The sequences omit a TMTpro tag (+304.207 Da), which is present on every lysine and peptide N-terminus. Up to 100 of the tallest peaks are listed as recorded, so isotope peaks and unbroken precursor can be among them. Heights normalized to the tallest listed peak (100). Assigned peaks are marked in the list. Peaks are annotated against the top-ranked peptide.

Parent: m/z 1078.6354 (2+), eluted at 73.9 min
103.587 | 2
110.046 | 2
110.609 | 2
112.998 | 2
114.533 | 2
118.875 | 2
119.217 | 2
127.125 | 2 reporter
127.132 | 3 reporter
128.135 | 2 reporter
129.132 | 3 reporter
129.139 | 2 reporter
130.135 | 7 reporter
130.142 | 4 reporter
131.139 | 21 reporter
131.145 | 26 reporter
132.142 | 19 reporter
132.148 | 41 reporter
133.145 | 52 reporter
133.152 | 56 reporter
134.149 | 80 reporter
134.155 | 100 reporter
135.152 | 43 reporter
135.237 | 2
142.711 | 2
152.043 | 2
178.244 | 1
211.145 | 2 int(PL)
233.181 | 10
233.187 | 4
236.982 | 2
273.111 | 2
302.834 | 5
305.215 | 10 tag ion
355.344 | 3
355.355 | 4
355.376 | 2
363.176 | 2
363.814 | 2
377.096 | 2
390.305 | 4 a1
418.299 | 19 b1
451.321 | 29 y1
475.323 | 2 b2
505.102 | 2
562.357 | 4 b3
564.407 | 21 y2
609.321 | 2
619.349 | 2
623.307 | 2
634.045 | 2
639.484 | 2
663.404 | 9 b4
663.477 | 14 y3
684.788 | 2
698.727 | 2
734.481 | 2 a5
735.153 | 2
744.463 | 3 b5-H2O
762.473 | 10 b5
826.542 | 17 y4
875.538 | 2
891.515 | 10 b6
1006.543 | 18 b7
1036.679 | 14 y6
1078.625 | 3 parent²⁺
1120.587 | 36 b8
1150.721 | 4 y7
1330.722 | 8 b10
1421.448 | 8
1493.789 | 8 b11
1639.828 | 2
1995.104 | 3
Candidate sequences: {"IGSTVEDNPLYVLK": "99%"}
Modifications: only the fixed ones
Matched intensity: 89%
Protein: Mast cell carboxypeptidase A (Cpa3, P15089)
Position in protein: 145-158
Taxon: Mus musculus
Neutral mass: 2155.256 Da
Stretches of unproven order: P9-L10

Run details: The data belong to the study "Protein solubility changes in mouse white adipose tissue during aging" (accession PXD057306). Organism: Mus musculus. The study examines how protein solubility (the insoluble proteome) changes in mouse white adipose tissue with aging. Soluble and insoluble tissue fractions were labeled with 18-plex TMT, pooled into one mix, and analyzed as a series of basic pH reverse phase fractions. Experimental condition: run type: fraction series; material: white adipose tissue; fraction: basic pH reverse phase fraction 40. Proteolysis was carried out with trypsin. Peptides were fragmented with HCD and the spectra were recorded on Q Exactive HF.